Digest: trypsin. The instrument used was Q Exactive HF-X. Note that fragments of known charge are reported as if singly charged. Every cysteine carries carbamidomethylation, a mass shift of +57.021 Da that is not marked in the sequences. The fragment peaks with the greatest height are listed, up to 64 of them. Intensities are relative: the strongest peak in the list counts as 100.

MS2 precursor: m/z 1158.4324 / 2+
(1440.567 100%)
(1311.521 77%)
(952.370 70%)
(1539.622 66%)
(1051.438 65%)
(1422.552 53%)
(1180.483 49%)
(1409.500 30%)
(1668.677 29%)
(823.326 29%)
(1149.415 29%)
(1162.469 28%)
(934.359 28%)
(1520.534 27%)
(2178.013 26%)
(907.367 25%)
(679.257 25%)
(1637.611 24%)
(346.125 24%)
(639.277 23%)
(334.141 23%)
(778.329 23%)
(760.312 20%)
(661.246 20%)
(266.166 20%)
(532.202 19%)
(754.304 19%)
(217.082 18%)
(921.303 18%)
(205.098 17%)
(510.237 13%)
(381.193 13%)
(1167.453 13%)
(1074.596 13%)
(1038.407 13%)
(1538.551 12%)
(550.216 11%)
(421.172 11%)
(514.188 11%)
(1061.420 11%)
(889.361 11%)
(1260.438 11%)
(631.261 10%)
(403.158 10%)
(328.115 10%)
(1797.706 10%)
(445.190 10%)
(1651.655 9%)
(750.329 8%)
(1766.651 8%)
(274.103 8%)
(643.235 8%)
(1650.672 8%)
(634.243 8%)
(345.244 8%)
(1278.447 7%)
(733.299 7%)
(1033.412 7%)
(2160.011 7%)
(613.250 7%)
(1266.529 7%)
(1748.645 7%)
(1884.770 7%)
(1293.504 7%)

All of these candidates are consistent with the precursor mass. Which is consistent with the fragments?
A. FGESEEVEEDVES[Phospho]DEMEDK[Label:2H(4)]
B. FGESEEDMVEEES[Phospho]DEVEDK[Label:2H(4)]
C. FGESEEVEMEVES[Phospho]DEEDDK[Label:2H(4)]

FGESEEVEMEVES[Phospho]DEEDDK[Label:2H(4)], option C.

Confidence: high, 99%
Annotation: 1440.567 y12-H3PO4, 1311.521 y11-H3PO4, 952.370 y8-H3PO4, 1539.622 y13-H3PO4, 1051.438 y9-H3PO4, 1180.483 y10-H3PO4, 1409.500 y11, 1668.677 y14-H3PO4, 823.326 y7-H3PO4, 1149.415 y9, 1520.534 y12-H2O, 907.367 b8, 679.257 b6, 1637.611 y13, 346.125 internal-ESE, 639.277 y5, 334.141 b3, 778.329 b7, 760.312 b7-H2O, 661.246 b6-H2O, 266.166 y2, 532.202 b5-H2O, 754.304 y6, 217.082 internal-ES, 921.303 y7, 205.098 b2, 510.237 y4, 381.193 y3, 1167.453 b10, 1038.407 b9, 1538.551 y12, 550.216 b5, 421.172 b4, 889.361 b8-H2O, 1260.438 y10-H2O, 403.158 b4-H2O, 328.115 internal-ESE-H2O, 1797.706 y15-H3PO4, 445.190 internal-SEEV, 750.329 a7, 1766.651 y14, 274.103 internal-GES, 1278.447 y10, 1266.529 b11, 1748.645 y14-H2O